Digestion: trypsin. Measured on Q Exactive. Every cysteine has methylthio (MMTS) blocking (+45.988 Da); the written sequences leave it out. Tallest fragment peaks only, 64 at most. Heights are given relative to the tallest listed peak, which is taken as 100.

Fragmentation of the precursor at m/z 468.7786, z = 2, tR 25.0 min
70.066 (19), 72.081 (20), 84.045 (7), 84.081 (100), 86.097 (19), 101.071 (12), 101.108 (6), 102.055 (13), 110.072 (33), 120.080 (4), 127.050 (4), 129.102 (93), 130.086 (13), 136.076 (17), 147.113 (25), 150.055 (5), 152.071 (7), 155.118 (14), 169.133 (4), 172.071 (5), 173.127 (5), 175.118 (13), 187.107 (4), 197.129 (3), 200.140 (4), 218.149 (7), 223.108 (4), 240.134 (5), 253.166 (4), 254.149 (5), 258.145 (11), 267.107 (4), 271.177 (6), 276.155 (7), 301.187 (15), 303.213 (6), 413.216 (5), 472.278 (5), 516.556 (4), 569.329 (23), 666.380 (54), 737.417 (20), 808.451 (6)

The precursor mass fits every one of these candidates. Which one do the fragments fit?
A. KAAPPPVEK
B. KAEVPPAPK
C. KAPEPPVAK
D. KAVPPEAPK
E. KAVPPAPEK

A, i.e. KAAPPPVEK. Matching b and y ions: 9 for A, 4 for B, 5 for C, 4 for D and 5 for E.

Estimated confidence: 0.99
Peaks accounted for: 147.113 y1, 276.155 y2, 472.278 y4, 569.329 y5, 666.380 y6, 737.417 y7, 808.451 y8, 200.140 b2, 271.177 b3, 129.102 y1-H2O, 130.086 y1-NH3, 258.145 y2-H2O, 253.166 b3-H2O, 254.149 b3-NH3, 101.108 a1, 240.134 internal AAP, 70.066 P immonium, 72.081 V immonium, 84.045 E-H2O immonium, 84.081 K-NH3 immonium, 102.055 E immonium